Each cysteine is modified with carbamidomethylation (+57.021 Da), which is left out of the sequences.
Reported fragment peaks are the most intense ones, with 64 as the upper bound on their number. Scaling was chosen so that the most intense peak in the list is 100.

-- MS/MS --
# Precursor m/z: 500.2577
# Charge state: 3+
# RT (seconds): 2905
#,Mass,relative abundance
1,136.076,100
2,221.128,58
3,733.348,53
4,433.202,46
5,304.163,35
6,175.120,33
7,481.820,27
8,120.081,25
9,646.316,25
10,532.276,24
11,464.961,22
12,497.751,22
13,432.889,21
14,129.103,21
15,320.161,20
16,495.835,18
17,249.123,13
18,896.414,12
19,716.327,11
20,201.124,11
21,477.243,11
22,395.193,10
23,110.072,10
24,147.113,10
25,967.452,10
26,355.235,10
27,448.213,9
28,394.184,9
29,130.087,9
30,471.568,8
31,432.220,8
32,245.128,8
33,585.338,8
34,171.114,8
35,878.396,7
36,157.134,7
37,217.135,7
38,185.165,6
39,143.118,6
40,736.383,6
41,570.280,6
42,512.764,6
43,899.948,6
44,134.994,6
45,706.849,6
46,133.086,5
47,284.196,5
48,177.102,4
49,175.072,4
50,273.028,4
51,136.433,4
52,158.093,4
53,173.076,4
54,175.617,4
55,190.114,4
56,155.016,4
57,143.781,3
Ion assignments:
| m/z | ion |
|---|---|
| 120.081 | imm(F) |
| 136.076 | imm(Y) |
| 143.118 | int AV-CO |
| 158.093 | y1-NH3 |
| 171.114 | int AV |
| 175.120 | y1 |
| 221.128 | a2 |
| 249.123 | b2 |
| 284.196 | int AVL |
| 304.163 | y2 |
| 320.161 | b3 |
| 355.235 | int AVLA |
| 433.202 | y3 |
| 532.276 | y4 |
| 585.338 | b6-H2O |
| 646.316 | y5 |
| 716.327 | y6-NH3 |
| 733.348 | y6 |
| 878.396 | y7-H2O |
| 896.414 | y7 |
| 967.452 | y8 |
Best hit: TFAVLAYSNVQ[Deamidated]ER
Reliability: 98%
Mods: deamidation on Q11 | Theoretical neutral mass: 1497.7464 Da | Intensity explained: 61% | Bonds covered: 10 of 12 | From protein: Protein cereblon (CRBN, Q96SW2) | Stretches of unproven order: T1-F2, V4-L5

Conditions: The analysed material came from Homo sapiens. Proteins were digested with trypsin. These are HCD spectra.